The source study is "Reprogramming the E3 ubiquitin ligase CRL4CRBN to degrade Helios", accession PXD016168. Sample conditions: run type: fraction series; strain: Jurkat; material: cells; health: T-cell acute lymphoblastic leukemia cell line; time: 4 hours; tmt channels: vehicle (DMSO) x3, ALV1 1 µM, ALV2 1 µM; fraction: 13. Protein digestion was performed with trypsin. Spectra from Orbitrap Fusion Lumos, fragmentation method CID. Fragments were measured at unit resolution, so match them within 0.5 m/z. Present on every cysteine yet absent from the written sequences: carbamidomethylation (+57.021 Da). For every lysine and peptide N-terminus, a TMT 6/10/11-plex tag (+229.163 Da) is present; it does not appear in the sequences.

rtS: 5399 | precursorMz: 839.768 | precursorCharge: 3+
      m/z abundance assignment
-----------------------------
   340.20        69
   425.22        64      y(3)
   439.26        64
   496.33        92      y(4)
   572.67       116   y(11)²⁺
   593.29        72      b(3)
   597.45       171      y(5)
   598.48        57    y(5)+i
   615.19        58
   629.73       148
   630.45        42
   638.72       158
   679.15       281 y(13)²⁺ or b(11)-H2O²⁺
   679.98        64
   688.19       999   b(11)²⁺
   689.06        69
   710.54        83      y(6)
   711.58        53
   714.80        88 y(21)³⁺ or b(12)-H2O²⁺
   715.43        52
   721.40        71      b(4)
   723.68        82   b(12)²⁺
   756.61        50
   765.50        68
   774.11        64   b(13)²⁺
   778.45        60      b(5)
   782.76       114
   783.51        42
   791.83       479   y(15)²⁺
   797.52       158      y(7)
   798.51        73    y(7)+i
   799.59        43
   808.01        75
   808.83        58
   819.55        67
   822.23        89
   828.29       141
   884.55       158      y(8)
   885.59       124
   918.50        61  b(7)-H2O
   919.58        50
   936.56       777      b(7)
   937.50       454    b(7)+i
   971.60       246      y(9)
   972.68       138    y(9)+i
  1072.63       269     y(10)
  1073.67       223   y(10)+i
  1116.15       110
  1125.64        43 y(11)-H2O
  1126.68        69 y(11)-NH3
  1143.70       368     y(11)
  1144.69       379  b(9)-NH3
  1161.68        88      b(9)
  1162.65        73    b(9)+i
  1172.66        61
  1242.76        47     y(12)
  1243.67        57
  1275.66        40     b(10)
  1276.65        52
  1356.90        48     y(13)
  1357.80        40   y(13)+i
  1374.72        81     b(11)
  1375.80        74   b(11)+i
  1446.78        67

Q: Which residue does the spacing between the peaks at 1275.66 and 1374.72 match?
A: The residue matching the gap of 99.06 is valine (V), residue mass 99.07.

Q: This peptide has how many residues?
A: Number of residues: 22.

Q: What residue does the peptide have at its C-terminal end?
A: Arginine (R).

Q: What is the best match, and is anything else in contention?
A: {"FSEQGGTPQNVATSSSLTAHLR": 0.99}

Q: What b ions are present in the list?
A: b3, b4, b5, b7, b9, b10, b11, b12 and b13.